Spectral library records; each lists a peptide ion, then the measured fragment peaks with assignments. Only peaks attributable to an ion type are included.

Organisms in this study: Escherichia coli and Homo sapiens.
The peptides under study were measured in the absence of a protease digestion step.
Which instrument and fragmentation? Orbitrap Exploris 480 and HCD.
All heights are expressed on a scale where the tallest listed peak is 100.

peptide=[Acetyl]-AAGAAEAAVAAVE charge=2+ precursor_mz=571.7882
130.05	10	y1-18
148.06	47	y1
185.09	45	b2
214.12	10	a3
242.11	100	b3
247.13	34	y2
313.15	51	b4
584.27	43	b7
655.30	44	b8
754.37	20	b9
Assignment confidence: 99%

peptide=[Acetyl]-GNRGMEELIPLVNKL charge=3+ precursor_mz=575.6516
132.10	7	y1
260.20	5	y2
310.21	7	int. PLV
342.23	35	y6^2
374.24	11	y3
424.26	9	int. PLVN
473.31	12	y4
558.24	11	b5
586.39	5	y5
666.42	7	y6-17
683.45	77	y6
687.29	18	b6
816.33	100	b7
901.42	13	a8
929.41	89	b8
1014.51	17	a9
1042.50	24	b9
Assignment confidence: 99%

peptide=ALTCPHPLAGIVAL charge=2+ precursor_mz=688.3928
110.07	12	immonium H
132.10	21	y1
143.12	9	int. GI-28
157.13	22	a2
171.11	15	int. GI
185.13	12	b2
197.13	3	int. LT-18
203.14	36	y2
215.14	3	int. LT
472.25	3	b10-18^2
623.30	10	b6
833.43	6	b8
904.48	8	b9
943.48	3	b10-18
961.49	55	b10
1046.58	14	a11
1056.57	4	b11-18
1074.58	100	b11
1145.65	4	a12
1173.65	31	b12
1244.69	7	b13
Assignment confidence: 99%

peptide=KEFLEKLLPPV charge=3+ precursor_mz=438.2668
118.09	4	y1
120.08	25	immonium F
195.11	4	int. PP
197.13	6	y2-18
199.18	16	int. LL-28
215.14	71	y2
227.18	7	int. LL
240.13	12	b2-18
258.14	6	b2
312.19	31	y3
355.27	16	int. KLL
371.23	4	int. LEK
405.21	8	b3
435.76	15	b7-18^2
444.76	29	b7^2
484.32	7	int. LEKL
492.30	6	b8-18^2
492.79	11	b8-17^2
501.31	100	b8^2
518.30	12	b4
549.83	19	b9^2
647.34	22	b5
775.44	22	b6
870.50	6	b7-18
888.52	20	b7
Assignment confidence: 99%

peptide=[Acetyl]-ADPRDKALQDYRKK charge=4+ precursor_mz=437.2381
114.05	25	b1
129.10	21	y1-18
136.08	6	immonium Y
147.11	4	y1
289.18	9	y4-17^2
297.69	37	y4^2
369.19	4	int. DPR
380.22	12	y12^4
380.47	8	y12^4 isotope
410.72	5	y6-17^2
419.23	5	y6^2
448.27	7	int. YRK
475.78	5	y7^2
497.29	8	int. PRDK
506.62	100	y12^3
511.29	6	y8^2
544.96	4	y13^3
545.30	8	y13^3 isotope
568.32	5	int. PRDKA
576.79	5	b10^2
594.37	7	y4
709.40	10	y5
837.46	6	y6
Assignment confidence: 99%